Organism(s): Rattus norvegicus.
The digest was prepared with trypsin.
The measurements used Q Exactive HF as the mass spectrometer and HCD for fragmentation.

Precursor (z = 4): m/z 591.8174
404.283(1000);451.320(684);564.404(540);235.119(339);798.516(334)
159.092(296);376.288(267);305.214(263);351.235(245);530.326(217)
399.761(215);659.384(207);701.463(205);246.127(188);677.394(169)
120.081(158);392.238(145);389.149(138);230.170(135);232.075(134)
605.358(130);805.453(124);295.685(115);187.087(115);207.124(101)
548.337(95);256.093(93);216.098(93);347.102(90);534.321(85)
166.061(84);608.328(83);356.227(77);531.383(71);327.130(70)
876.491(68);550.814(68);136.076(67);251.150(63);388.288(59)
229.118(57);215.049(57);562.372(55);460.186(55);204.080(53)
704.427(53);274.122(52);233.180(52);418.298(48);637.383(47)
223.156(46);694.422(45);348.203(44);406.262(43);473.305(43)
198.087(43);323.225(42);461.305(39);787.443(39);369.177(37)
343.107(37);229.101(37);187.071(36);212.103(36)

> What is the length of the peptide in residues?
15 residues.

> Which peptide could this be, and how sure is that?
#1 (+304.21)-VWSQAC(+57.02)LDAC(+57.02)APHLK(+304.21) (0.99)

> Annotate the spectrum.
mz,ion
451.320,y1+
564.404,y2+
701.463,y3+
351.235,y3++
798.516,y4+
399.761,y4++
550.814,y7++
608.328,y8++
404.283,b1+
677.394,b3+
805.453,b4+
876.491,b5+
659.384,b3-H2O+
787.443,b4-H2O+
376.288,a1+
562.372,a2+
187.071,int(DA)
198.087,int(SQ-H2O)
204.080,int(AC(+57.02)-CO)
207.124,int(PH-CO)
216.098,int(SQ)
223.156,int(HL-CO)
229.118,int(LD)
232.075,int(AC(+57.02))
235.119,int(PH)
246.127,int(C(+57.02)L-CO)
251.150,int(HL)
274.122,int(C(+57.02)L)
347.102,int(DAC(+57.02))
348.203,int(PHL)
389.149,int(C(+57.02)LD)
460.186,int(AC(+57.02)LD)
159.092,W immonium
305.214,intact tag

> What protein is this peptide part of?
Xylulose kinase (Xylb, Q3MIF4), residues 228 to 242.

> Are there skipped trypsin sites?
Count: 0.

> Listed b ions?
b1, b3, b4 and b5.

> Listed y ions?
y1, y2, y3, y4, y7 and y8.